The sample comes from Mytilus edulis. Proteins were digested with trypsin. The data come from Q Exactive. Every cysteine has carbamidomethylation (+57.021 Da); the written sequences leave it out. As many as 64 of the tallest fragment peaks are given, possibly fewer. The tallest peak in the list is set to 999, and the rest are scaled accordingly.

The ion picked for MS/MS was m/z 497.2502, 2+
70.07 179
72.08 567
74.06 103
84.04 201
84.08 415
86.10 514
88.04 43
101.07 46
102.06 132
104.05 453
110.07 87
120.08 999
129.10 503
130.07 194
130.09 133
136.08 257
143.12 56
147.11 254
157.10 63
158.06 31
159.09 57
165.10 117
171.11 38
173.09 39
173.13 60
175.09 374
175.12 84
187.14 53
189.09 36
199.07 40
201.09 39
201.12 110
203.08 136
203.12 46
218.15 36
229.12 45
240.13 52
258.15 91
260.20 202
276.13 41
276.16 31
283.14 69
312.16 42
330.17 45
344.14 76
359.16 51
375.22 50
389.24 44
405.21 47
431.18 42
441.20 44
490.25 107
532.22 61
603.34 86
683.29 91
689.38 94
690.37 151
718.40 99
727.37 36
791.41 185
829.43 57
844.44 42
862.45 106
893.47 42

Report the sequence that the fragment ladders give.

The 2+ precursor at m/z 497.2502 corresponds to a neutral mass of 992.486 Da.

The y-ion series, read from the C-terminus, with a start of 19.018 (water plus a proton):
y1 147.11: +128.09 = K
y2 260.20: +113.09 = L/I
y3 375.22: +115.02 = D
y4 490.25: +115.03 = D
y5 603.34: +113.09 = L/I
y6 690.37: +87.03 = S
y7 791.41: +101.04 = T
y8 862.45: +71.04 = A
From the final y ion to the full peptide (MH+): 131.04 = M

Match: MATSIDDLK, calculated mass 992.485 Da. Caveat: nothing in these steps tells L from I.

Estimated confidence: firm, 99%
Labelled peaks: 147.11 is y1, 260.20 is y2, 375.22 is y3, 490.25 is y4, 603.34 is y5, 690.37 is y6, 791.41 is y7, 862.45 is y8, 203.08 is b2, 129.10 is y1-H2O, 130.09 is y1-NH3, 844.44 is y8-H2O, 175.09 is a2, 344.14 is internal-IDD, 431.18 is internal-SIDD, 74.06 is imm(T), 84.08 is imm(K-NH3), 86.10 is imm(L/I), 88.04 is imm(D), 104.05 is imm(M)